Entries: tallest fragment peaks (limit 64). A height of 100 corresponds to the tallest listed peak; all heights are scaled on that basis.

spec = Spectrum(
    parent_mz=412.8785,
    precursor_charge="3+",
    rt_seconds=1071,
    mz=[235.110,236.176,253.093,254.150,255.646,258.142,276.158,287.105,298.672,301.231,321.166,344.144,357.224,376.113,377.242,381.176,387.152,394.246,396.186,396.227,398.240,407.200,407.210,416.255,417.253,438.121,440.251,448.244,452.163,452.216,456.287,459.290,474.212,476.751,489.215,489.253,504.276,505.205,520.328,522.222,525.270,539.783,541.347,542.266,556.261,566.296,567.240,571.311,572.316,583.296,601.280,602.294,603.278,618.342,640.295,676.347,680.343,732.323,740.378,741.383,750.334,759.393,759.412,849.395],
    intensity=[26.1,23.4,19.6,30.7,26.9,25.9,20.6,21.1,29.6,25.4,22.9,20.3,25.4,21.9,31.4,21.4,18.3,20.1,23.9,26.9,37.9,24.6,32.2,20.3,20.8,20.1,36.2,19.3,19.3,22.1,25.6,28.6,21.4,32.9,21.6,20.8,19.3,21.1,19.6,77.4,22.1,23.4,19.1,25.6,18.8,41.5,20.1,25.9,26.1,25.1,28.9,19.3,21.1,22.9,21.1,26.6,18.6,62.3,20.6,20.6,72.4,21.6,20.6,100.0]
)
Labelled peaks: y2 +EK (276.158); y3 +M (407.200); y4 +D (522.222); y6 +EV (750.334); y7 +V (849.395); y8++ +K (489.253); y9++ +T (539.783); y10++ +S (583.296); y2-H2O (258.142); y4-NH3 (505.205); y5-H2O (603.278); y6-H2O (732.323); int STKV (416.255); int KVEV (456.287)
Shortlist: {"ASTKVEVDMEK": "99%"}
Mods: none | Formula: C51H89N13O20S | Calculated monoisotopic mass: 1235.6068 Da | Share of listed intensity explained: 31% | Observed mass: 1235.614 Da | Residues whose order the peaks leave open: E6-V7, E10-K11

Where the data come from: The specimen is from Homo sapiens. Sample details: material: cerebral cortex; clinical group: Alzheimer disease; extract: sarkosyl-insoluble fraction. Cleavage enzyme: trypsin. Acquired on timsTOF Pro.